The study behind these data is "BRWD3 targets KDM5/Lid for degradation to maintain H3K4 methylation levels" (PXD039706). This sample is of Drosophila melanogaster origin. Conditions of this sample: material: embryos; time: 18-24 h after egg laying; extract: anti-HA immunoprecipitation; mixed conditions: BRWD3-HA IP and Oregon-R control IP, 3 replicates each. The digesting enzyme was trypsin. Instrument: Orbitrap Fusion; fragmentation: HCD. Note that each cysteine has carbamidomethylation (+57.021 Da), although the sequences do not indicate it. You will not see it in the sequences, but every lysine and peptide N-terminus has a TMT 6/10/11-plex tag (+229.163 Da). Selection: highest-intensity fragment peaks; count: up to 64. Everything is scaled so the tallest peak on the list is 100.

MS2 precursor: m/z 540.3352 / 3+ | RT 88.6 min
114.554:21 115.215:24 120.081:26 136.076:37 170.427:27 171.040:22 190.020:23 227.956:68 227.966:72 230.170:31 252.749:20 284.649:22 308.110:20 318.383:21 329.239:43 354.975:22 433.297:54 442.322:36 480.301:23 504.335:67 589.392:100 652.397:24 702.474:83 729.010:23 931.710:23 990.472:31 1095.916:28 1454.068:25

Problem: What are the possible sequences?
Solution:
* VLFLLNADAGK (confidence 99%)

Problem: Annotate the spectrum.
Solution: immonium F = 120.081, tag ion = 230.170, b1 = 329.239, y2 = 433.297, b2 = 442.322, y3 = 504.335, b3 = 589.392, b4 = 702.474

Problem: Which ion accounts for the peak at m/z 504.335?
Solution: m/z 504.335, ion y3, the last 3 residues (AGK), charge 1+.

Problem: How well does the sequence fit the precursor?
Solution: Compared with the calculated m/z (540.3359), the error amounts to -1.4 ppm.